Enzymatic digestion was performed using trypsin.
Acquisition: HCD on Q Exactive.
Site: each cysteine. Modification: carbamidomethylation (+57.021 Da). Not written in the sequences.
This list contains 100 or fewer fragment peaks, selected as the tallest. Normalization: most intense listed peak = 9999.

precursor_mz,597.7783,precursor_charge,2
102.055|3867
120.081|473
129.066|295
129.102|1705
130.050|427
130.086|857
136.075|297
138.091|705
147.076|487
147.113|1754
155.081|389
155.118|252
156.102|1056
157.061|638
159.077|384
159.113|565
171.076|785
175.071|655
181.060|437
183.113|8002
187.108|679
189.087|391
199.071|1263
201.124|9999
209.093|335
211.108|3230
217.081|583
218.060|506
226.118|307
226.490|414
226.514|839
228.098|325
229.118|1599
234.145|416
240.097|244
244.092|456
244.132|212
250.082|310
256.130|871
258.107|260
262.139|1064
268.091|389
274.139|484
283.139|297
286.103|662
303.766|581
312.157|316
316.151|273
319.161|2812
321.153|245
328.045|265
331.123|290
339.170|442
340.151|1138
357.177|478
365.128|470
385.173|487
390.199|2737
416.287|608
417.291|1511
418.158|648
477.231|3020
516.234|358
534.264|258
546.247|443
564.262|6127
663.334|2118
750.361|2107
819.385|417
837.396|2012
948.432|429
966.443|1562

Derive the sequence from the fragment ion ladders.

Precursor m/z 597.7783, charge 2+, neutral mass 1193.542 Da.

y ladder (C-terminus first), start = water + proton (19.018):
y1 147.113: +128.095 = K
y2 262.139: +115.026 = D
y3 319.161: +57.022 = G
y4 390.199: +71.038 = A
y5 477.231: +87.032 = S
y6 564.262: +87.031 = S
y7 663.334: +99.072 = V
y8 750.361: +87.027 = S
y9 837.396: +87.035 = S
y10 966.443: +129.047 = E
Spacing between the final y ion and MH+: 228.11 = a gap, perhaps D + L/I, or E + V, or M + P

Together the steps give <gap 228.11>ESSVSSAGDK, with each open stretch written as its mass.

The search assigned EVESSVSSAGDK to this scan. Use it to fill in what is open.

228.11: EV, 228.111 by calculation
Peptide mass: 1193.541 Da (calculated).

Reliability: 0.99
What each peak is:
y1 147.11
y2 262.14
y3 319.16
y4 390.20
y5 477.23
y6 564.26
y7 663.33
y8 750.36
y9 837.40
y10 966.44
b2 229.12
y1-H2O 129.10
y1-NH3 130.09
y2-H2O 244.13
y6-H2O 546.25
y9-H2O 819.39
y10-H2O 948.43
b2-H2O 211.11
b3-H2O 340.15
a1 102.06
a2 201.12
int(AG) 129.07
int(SS-CO) 147.08
int(SS-H2O) 157.06
int(SA) 159.08
int(SV-CO) 159.11
int(SS) 175.07
int(SV) 187.11
int(ES-CO) 189.09
int(ES-H2O) 199.07
int(ES) 217.08
int(AGD) 244.09
int(SSV-H2O) 256.13
int(SSV) 274.14
int(VES) 316.15
int(SAGD) 331.12